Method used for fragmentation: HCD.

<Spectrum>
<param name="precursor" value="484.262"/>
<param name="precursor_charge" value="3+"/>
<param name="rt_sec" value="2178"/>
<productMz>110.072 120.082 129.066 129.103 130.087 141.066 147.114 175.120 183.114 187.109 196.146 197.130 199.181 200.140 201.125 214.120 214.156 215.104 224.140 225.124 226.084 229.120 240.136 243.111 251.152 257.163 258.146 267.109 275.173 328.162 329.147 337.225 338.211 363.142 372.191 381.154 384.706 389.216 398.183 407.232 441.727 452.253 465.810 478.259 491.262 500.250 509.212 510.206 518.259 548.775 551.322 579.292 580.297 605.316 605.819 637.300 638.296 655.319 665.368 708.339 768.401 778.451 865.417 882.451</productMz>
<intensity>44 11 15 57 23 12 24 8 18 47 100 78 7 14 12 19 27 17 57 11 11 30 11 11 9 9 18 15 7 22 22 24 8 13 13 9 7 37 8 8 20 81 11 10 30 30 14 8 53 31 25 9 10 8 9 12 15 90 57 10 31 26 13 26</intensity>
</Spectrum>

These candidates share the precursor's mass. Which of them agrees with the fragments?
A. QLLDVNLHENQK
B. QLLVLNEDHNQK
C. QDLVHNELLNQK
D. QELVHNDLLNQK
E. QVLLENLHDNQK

Choice A, QLLDVNLHENQK.

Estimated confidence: near certain
Assigned peaks:
147.114	y1
275.173	y2
389.216	y3
518.259	y4
655.319	y5
328.162	y5^2
768.401	y6
384.706	y6^2
882.451	y7
441.727	y7^2
491.262	y8^2
548.775	y9^2
605.316	y10^2
129.103	y1-H2O
130.087	y1-NH3
257.163	y2-H2O
258.146	y2-NH3
372.191	y3-NH3
500.250	y4-H2O
638.296	y5-NH3
865.417	y7-NH3
224.140	b2-H2O
225.124	b2-NH3
337.225	b3-H2O
338.211	b3-NH3
452.253	b4-H2O
551.322	b5-H2O
665.368	b6-H2O
778.451	b7-H2O
580.297	b10-NH3^2
214.156	a2
478.259	parent-H2O^3
187.109	int(DV-CO)
201.125	int(LD-CO)
214.120	int(VN)
215.104	int(DV)
229.120	int(LD)
243.111	int(NQ)
251.152	int(LH)
267.109	int(HE)
329.147	int(DVN)
363.142	int(HEN-H2O)
381.154	int(HEN)
509.212	int(HENQ)
110.072	Imm-H
605.819	y10^2 iso1